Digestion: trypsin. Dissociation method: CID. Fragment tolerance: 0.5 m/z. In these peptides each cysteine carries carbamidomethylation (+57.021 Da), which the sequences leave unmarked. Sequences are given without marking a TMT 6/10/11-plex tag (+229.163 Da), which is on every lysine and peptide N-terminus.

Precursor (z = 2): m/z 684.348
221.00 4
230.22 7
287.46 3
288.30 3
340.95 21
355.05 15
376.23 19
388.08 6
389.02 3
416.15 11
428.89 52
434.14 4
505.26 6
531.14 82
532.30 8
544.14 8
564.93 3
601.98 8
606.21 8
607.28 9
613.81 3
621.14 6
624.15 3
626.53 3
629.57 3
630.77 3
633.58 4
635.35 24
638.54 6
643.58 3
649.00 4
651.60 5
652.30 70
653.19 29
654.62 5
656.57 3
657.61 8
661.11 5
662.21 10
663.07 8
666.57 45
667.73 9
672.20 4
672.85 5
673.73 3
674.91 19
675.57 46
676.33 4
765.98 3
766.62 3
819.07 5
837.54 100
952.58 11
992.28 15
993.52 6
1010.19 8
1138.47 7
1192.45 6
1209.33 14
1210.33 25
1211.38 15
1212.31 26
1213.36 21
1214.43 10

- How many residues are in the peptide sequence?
  It contains 8 residues.

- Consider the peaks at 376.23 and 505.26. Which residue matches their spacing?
  Gap 129.03: glutamate (E), residue mass 129.04.

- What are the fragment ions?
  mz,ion
376.23,y1 +K
505.26,y2 +E
606.21,y3 +T
837.54,y5 +AC
952.58,y6 +D
416.15,b2 +GE
531.14,b3 +D
992.28,b7
388.08,a2
675.57,parent-H2O 2+
532.30,b3 M+1

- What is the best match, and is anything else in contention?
  GEDACTEK (99%)

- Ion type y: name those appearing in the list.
  y1, y2, y3, y5 and y6.

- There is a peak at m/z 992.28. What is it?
  m/z 992.28 is assigned as b7, that is, the first 7 residues (GEDACTE), charge 1+.

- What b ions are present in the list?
  b2, b3 and b7.